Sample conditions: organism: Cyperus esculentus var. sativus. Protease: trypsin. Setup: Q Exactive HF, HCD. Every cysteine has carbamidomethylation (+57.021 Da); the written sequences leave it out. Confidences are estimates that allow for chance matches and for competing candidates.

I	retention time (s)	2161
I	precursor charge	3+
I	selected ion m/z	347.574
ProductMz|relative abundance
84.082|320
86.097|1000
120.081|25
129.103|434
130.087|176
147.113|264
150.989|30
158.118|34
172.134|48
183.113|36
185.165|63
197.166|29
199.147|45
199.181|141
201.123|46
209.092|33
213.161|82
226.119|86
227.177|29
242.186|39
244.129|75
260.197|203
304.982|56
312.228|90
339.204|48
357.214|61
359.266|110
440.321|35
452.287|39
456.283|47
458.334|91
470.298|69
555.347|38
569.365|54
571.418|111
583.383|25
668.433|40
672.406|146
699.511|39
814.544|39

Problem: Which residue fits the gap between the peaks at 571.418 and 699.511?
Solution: Spacing 128.093 -> lysine (K), residue mass 128.095.

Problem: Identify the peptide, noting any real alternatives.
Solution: LLDKLVVLK
ID confidence: almost certain, 99%
Could also be: nothing close

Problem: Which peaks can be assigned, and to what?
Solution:
mz,ion
147.11,y1
260.20,y2
359.27,y3
458.33,y4
571.42,y5
699.51,y6
814.54,y7
227.18,b2
470.30,b4
583.38,b5
129.10,y1-H2O
130.09,y1-NH3
242.19,y2-H2O
440.32,y4-H2O
452.29,b4-H2O
199.18,a2
185.17,internal-LV-CO
213.16,internal-LV
244.13,internal-DK
312.23,internal-LVV
357.21,internal-LDK
456.28,internal-DKLV
84.08,imm K-NH3
86.10,imm L/I